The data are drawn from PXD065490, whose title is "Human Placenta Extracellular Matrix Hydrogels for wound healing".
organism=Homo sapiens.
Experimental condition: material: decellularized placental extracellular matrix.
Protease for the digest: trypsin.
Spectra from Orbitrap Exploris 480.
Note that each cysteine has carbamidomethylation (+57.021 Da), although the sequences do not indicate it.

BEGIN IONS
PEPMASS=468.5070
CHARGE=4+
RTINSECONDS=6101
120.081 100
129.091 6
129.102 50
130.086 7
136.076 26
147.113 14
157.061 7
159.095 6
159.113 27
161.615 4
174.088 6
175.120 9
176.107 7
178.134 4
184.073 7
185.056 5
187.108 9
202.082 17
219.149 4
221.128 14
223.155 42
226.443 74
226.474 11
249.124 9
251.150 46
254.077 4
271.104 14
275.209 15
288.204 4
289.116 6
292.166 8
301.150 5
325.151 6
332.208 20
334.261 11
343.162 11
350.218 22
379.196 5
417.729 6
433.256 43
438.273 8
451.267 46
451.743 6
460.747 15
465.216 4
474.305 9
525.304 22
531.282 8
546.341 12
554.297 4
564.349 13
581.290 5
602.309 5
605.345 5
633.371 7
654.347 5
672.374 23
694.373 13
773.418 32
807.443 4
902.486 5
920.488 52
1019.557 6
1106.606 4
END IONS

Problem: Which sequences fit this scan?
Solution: HIVTLSNSVFTFSYKK
Assignment confidence: 0.99
Other candidates: none

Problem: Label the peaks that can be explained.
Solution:
y1 +K 147.113
y2 +K 275.209
y3 +Y 438.273
y4 +S 525.304
y5 +F 672.374
y6 +T 773.418
y7 +F 920.488
y7(2+) 460.747
y8 +V 1019.557
b2 +HI 251.150
b3 +V 350.218
b4 +T 451.267
b5 +L 564.349
y1-H2O 129.102
y1-NH3 130.086
y7-H2O 902.486
y7-H2O(2+) 451.743
y10-NH3(2+) 602.309
b3-H2O 332.208
b4-H2O 433.256
b5-H2O 546.341
b6-H2O 633.371
b8-H2O(2+) 417.729
a2 223.155
internal SV-CO 159.113
internal SN-CO 174.088
internal SN-H2O 184.073
internal SV 187.108
internal SN 202.082
internal FT-CO 221.128
internal FT 249.124
internal SNS-H2O 271.104
internal SNS 289.116
internal YK 292.166
internal NSV 301.150
internal SYK 379.196
immonium F 120.081
immonium Y 136.076

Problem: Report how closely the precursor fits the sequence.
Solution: 0.0 ppm, based on a calculated m/z of 468.5070.

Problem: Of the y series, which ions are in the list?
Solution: y1, y2, y3, y4, y5, y6, y7 and y8.

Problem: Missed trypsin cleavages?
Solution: 1 (after K15).

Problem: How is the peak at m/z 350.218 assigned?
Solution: Peak at m/z 350.218, assigned b3: the first 3 residues (HIV), charge 1+.